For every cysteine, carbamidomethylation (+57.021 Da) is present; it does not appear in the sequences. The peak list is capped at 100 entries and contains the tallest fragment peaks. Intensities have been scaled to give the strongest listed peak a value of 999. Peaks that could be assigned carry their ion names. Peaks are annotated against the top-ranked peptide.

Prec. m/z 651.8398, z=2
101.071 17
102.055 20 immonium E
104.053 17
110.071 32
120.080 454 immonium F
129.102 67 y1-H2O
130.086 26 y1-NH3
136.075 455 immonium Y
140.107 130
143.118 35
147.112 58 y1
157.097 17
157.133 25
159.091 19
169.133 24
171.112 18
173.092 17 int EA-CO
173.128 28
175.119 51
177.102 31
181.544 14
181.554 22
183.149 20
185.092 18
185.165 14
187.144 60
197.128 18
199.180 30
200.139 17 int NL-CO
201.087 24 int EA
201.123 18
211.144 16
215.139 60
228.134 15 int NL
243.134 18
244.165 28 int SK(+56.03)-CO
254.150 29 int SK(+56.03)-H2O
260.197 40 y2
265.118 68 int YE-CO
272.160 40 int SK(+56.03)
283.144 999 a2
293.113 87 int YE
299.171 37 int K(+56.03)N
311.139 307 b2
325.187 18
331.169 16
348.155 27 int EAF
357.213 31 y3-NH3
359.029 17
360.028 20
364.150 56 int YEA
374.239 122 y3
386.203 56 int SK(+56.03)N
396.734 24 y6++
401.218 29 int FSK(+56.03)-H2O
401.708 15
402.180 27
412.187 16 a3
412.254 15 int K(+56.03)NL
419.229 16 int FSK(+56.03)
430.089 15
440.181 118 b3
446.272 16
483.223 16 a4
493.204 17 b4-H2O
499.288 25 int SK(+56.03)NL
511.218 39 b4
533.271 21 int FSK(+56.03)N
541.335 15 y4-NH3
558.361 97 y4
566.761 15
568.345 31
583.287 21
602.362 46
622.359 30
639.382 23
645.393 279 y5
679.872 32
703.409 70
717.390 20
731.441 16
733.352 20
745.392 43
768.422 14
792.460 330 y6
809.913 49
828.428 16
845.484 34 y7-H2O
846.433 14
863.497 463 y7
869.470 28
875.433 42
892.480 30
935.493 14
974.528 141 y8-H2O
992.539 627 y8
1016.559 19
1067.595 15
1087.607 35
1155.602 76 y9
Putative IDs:
#1 FYEAFSK(+56.03)NLK (prob. 0.90)
Molecular formula: C63H91N13O17 | Protein match: Heat shock protein HSP 90-beta (HSP90AB1, P08238)

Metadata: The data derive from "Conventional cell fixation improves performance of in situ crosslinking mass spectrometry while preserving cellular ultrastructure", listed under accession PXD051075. Species in the dataset: Escherichia coli and Homo sapiens. enzyme=trypsin. Spectra from Orbitrap Eclipse, fragmentation method HCD.